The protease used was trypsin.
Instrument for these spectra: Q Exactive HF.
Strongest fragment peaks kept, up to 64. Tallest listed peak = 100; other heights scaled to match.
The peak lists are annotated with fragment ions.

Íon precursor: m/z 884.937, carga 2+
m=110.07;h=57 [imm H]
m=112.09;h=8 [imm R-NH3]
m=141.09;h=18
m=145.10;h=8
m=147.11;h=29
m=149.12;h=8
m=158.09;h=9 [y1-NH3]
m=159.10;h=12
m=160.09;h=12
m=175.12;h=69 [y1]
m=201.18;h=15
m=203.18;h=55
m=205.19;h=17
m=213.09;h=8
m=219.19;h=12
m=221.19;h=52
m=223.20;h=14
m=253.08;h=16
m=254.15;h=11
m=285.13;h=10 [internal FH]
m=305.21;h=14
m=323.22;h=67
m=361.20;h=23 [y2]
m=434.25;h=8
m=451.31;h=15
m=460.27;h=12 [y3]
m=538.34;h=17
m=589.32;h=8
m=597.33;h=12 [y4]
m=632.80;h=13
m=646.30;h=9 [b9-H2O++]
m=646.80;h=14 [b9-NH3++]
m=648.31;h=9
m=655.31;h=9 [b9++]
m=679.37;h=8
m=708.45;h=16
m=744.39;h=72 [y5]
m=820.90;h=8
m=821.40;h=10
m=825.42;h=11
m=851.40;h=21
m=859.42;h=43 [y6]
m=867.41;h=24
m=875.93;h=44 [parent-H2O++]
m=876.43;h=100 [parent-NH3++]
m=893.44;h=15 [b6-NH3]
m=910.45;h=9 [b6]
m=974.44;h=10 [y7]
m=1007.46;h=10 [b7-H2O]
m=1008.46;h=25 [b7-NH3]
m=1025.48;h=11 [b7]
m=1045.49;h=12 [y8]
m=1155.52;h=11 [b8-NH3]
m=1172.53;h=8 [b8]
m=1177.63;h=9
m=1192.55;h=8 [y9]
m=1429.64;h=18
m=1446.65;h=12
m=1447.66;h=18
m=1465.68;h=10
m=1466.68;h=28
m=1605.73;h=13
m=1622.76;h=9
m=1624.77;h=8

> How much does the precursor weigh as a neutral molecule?
Neutral mass: 1767.859 Da; formula: (m/z − 1.00728) × 2.

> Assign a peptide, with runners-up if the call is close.
* (+304.21)-QGSFADDFHVWR [very high, 99%]